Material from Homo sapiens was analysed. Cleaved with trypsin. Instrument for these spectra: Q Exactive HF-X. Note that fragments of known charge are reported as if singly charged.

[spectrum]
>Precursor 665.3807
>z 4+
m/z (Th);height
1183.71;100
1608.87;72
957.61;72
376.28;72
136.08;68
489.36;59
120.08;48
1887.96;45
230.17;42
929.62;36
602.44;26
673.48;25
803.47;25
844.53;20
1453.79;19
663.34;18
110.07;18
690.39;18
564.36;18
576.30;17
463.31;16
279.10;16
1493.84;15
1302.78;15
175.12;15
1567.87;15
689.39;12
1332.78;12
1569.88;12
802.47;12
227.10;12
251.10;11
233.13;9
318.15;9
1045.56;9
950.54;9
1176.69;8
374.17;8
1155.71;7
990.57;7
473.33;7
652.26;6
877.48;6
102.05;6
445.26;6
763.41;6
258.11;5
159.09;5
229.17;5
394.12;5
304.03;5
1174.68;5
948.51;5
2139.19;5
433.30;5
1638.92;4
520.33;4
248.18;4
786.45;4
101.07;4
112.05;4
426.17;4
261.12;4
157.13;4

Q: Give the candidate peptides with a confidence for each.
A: [+229.1629]-K[+229.1629]EAGIPEFYDYDVALIK[+229.1629]
Conf.: 99%
Could also be: none in contention

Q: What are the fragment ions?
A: b7 at 1183.71 | b10 at 1608.87 | b5 at 957.61 | y1 at 376.28 | imm(Y) at 136.08 | y2 at 489.36 | imm(F) at 120.08 | cleaved tag at 230.17 | a5 at 929.62 | y3 at 602.44 | y4 at 673.48 | b4 at 844.53 | int. YD at 279.10 | b9 at 1493.84 | int. PE at 227.10 | int. YD-CO at 251.10 | int. PEF at 374.17 | a7 at 1155.71 | int. PEFYD at 652.26 | imm(E) at 102.05 | int. EAG at 258.11 | int. DYD at 394.12 | int. FYD at 426.17

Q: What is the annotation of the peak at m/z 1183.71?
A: m/z 1183.71 is identified as b7, representing the first 7 residues (KEAGIPE), charge 1+.

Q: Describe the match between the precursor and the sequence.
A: Theoretical m/z = 665.3804, thus error = +0.5 ppm.

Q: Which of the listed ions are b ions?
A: b4, b5, b7, b9 and b10.

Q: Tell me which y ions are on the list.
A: y1, y2, y3 and y4.